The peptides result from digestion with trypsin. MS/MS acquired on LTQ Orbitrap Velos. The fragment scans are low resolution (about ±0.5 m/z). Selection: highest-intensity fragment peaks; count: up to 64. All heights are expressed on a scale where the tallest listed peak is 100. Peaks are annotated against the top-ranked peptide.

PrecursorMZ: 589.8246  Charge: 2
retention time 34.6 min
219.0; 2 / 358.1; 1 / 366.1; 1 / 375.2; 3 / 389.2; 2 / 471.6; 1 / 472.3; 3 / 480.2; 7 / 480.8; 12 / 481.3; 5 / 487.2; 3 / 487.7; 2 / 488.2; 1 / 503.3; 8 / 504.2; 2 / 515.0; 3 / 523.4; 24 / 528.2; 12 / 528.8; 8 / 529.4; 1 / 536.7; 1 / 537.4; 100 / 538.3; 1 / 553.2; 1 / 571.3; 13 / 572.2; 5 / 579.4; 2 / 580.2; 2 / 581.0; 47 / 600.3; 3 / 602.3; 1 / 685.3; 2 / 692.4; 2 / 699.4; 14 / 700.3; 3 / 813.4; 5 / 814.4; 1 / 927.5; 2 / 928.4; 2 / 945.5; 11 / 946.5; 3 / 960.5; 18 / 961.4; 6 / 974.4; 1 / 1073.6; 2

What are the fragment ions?
219.0 -> y2, 366.1 -> y3, 480.2 -> y4, 480.8 -> b9++, 487.2 -> b5, 528.2 -> b10-H2O++, 537.4 -> b10++, 581.0 -> precursor-H2O++, 600.3 -> b6, 699.4 -> b7, 700.3 -> b7 13C, 813.4 -> b8, 814.4 -> b8 13C, 960.5 -> b9, 1073.6 -> b10

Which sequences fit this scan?
KAGTELVNFLS
Estimated probability: 99%

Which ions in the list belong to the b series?
b5, b6, b7, b8, b9 and b10.

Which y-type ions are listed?
y2, y3 and y4.